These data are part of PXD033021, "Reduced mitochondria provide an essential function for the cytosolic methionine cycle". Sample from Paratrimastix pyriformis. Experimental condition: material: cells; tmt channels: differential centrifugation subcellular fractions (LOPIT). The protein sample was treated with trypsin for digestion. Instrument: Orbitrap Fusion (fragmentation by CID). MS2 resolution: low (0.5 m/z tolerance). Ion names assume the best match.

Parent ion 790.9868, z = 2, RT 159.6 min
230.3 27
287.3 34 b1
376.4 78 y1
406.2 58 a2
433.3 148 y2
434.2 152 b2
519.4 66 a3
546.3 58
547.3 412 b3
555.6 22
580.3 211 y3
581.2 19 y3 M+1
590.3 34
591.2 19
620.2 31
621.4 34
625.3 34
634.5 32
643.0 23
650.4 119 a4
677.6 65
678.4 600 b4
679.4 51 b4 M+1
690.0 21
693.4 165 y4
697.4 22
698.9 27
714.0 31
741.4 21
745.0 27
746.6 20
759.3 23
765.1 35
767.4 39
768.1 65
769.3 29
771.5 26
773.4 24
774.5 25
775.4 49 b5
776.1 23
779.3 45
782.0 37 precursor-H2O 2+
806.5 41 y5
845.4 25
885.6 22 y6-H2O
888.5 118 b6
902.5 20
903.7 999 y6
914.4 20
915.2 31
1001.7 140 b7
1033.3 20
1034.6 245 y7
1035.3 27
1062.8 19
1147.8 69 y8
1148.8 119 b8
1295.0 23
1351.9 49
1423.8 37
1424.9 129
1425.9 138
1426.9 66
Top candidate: (+229.16)-GFLMPILFGK(+229.16)
P(correct): 0.99
Mods: a TMT 6/10/11-plex tag on the N-terminus and a TMT 6/10/11-plex tag on K10
Elemental formula: C72[13C]8H127N13[15N]2O15S
Calculated monoisotopic mass: 1579.9566 Da
Mass error: +1.6 ppm
Organism: Paratrimastix pyriformis